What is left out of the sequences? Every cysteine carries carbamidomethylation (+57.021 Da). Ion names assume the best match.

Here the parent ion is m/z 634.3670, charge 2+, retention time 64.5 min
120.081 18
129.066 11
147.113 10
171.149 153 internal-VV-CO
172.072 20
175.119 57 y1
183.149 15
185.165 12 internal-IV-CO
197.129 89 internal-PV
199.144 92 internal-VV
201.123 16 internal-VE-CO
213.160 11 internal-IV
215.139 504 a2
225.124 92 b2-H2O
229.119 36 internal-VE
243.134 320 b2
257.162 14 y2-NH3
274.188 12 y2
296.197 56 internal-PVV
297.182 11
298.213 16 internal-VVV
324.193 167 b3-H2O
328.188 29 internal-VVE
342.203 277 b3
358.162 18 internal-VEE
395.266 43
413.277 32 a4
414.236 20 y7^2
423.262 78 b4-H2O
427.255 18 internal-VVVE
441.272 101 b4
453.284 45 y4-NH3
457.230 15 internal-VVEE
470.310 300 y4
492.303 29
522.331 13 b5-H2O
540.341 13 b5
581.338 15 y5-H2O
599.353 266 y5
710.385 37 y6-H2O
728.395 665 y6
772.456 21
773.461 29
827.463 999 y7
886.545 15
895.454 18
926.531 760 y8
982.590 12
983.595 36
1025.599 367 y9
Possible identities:
#1 EIVVVEEPVVR (near certain, 99%)
Modified residues: none
Molecular formula: C57H98N14O18
Precursor mass error: +0.9 ppm
Matched intensity: 95%
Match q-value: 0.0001
From protein: Peptidoglycan binding-like domain-containing protein (KIW84_063795, A0A9D4WB05)
Protein's organism: Pisum sativum
Neutral mass: 1266.719 Da

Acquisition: In terms of species, the sample is from Lathyrus oleraceus. Conditions of this sample: material: chloroplast membrane fraction; extract: sucrose gradient membrane fraction, in-gel tryptic digest. Proteins were digested with trypsin. MS/MS acquired on Orbitrap Eclipse.